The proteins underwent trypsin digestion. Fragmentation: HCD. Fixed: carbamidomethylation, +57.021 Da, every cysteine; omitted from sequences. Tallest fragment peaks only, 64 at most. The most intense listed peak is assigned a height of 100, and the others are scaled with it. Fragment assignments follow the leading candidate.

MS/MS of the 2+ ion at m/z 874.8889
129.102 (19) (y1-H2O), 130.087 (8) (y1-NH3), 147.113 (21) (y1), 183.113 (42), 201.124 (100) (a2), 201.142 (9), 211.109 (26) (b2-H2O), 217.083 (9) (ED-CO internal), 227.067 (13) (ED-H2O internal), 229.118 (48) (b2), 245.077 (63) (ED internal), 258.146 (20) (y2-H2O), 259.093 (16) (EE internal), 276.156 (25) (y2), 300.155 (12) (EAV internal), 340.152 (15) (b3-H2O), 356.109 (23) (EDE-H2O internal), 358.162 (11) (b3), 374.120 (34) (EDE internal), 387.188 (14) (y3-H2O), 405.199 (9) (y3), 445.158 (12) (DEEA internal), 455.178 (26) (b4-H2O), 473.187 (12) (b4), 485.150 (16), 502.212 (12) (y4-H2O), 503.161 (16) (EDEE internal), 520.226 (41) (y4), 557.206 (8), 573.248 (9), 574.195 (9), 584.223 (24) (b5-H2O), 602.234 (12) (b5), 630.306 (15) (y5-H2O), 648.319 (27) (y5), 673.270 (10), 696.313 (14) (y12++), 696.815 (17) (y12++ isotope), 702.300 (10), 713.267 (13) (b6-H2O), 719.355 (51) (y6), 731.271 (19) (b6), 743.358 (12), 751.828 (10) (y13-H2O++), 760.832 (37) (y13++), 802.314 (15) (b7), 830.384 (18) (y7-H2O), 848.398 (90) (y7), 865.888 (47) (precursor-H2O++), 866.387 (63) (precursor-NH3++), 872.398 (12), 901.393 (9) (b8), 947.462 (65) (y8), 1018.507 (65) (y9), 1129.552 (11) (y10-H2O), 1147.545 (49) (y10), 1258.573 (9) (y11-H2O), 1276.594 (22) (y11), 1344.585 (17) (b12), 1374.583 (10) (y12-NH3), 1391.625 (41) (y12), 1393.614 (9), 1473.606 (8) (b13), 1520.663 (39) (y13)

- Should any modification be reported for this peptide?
  Negative.

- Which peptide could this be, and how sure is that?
  EVEDEEAVEAKDEEK - almost certain, 99%

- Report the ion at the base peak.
  m/z 201.124 is assigned as a2, that is, the first 2 residues (EV), charge 1+, minus CO.

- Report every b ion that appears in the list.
  b2, b3, b4, b5, b6, b7, b8, b12 and b13.

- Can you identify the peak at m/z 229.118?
  You are looking at b2 at m/z 229.118, which corresponds to the first 2 residues (EV), charge 1+.